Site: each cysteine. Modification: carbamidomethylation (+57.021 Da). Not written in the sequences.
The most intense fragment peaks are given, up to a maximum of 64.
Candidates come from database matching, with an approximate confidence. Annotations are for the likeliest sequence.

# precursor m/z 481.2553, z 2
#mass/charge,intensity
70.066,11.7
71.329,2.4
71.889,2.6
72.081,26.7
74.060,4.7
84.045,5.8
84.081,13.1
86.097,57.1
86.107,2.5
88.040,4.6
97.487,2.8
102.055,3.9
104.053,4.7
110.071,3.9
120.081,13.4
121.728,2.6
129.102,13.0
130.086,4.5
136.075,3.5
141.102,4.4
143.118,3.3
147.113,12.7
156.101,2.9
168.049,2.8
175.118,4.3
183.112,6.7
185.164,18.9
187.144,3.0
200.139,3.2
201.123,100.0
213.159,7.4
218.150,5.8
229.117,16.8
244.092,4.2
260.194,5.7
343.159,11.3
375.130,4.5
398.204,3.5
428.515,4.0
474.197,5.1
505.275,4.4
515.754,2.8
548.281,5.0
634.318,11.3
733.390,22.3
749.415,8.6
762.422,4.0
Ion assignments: 147.113 is y1, 260.194 is y2, 505.275 is y4, 634.318 is y5, 733.390 is y6, 229.117 is b2, 129.102 is y1-H2O, 130.086 is y1-NH3, 88.040 is a1, 201.123 is a2, 185.164 is internal IV-CO, 213.159 is internal IV, 244.092 is internal EN, 343.159 is internal VEN, 375.130 is internal ENM, 474.197 is internal VENM, 72.081 is V immonium, 84.045 is E-H2O immonium, 84.081 is K-NH3 immonium, 86.097 is L/I immonium, 102.055 is E immonium, 104.053 is M immonium
Best hit: DIVENMIK, 99%
Modifications: none | Elemental formula: C41H72N10O14S | Error: +1.1 ppm | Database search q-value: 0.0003 | Precursor neutral mass: 960.496 Da | Order taken from the database: D1-I2, N5-M6

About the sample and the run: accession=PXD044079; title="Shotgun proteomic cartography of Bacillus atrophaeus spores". The sample was sourced from Bacillus atrophaeus ATCC 9372. The sample: strain: ATCC 9372; material: spores; extract: SDS-PAGE single band, trypsin digest. Proteins were cut into peptides with trypsin. Data were collected on Q Exactive HF.